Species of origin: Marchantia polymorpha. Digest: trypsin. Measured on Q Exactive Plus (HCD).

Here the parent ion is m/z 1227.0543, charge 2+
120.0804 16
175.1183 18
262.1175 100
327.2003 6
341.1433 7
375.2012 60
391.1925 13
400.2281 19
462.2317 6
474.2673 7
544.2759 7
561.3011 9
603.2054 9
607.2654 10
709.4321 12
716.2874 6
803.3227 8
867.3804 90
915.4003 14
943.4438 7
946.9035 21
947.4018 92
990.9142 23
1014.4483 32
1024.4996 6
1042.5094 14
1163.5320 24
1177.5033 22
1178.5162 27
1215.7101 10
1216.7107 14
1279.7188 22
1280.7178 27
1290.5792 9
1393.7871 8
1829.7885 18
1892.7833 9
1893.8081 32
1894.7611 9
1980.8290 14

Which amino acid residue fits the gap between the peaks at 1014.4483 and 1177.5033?
The spacing of 163.0550 matches tyrosine (Y), whose residue mass is 163.0633.

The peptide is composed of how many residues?
21 residues.

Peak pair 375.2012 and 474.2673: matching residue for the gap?
The residue matching the gap of 99.0661 is valine (V), residue mass 99.0684.

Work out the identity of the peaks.
120.08 -> imm. F, 175.12 -> y1, 262.12 -> b2, 327.20 -> internal NIV, 341.14 -> internal PGAD, 375.20 -> b3, 391.19 -> y3, 474.27 -> b4, 544.28 -> b5-NH3, 561.30 -> b5, 603.21 -> internal PGADM(ox)D, 607.27 -> y5, 867.38 -> y7, 946.90 -> y16(2+), 1014.45 -> y8, 1177.50 -> y9, 1178.52 -> y9 iso1, 1829.79 -> b16-NH3, 1892.78 -> y16

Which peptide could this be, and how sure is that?
FNIVSPGADM(ox)DIYFPYTDTDR
Probability: 99%

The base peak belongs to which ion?
mz=262.1175; ion=b2; description=the first 2 residues (FN), charge 1+

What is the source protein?
Sucrose synthase (MARPO_0122s0057, A0A2R6W9W3), residues 516 to 536.

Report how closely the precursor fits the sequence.
We calculate m/z 1227.0519, so the error is +1.9 ppm.

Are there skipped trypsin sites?
None were missed.